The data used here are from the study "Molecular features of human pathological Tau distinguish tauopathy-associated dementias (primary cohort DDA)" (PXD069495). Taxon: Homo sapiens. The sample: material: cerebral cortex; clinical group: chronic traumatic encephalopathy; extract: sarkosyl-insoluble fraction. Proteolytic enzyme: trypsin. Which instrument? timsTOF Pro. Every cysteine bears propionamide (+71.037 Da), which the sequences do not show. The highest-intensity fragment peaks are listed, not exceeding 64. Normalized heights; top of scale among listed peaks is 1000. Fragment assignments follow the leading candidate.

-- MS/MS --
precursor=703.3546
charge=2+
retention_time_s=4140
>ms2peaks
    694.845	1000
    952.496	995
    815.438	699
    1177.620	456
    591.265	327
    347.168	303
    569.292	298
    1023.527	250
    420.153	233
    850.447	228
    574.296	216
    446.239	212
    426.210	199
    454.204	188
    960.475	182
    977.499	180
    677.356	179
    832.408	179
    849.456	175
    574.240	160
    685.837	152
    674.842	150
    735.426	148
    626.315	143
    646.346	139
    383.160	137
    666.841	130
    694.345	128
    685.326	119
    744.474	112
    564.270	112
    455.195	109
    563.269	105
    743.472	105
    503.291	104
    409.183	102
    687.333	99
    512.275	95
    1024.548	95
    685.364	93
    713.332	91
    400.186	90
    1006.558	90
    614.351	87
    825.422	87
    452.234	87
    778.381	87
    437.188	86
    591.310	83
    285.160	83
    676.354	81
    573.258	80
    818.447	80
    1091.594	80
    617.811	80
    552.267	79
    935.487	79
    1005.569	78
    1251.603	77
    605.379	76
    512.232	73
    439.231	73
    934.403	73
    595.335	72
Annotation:
y3 +GDR 347.168
y4 +V 446.239
y5 +Q 574.296
y7 +IQ 815.438
y8 +H 952.496
y9 +A 1023.527
y9(2+) 512.275
y10(2+) +N 569.292
y11 +N 1251.603
y11(2+) 626.315
y12(2+) +P 674.842
b5 454.204
b6 +H 591.265
b8 +IQ 832.408
b9 +Q 960.475
y6-17 685.326
b6-18 573.258
b6-17 574.240
b7-17 687.333
a5 426.210
a6 563.269
parent-18(2+) 694.345
parent-17(2+) 694.845
int(QVGD) 400.186
int(NNAH) 437.188
Sequence: GPNNAHIQQVGDR, 0.99
Mods: none | Formula: C57H92N22O20 | Monoisotopic mass: 1404.6858 Da | Cleavages seen: 9 of 12 | Peptide ends: one end was not made by the enzyme | Stretches of unproven order: I7-Q8, G11-R13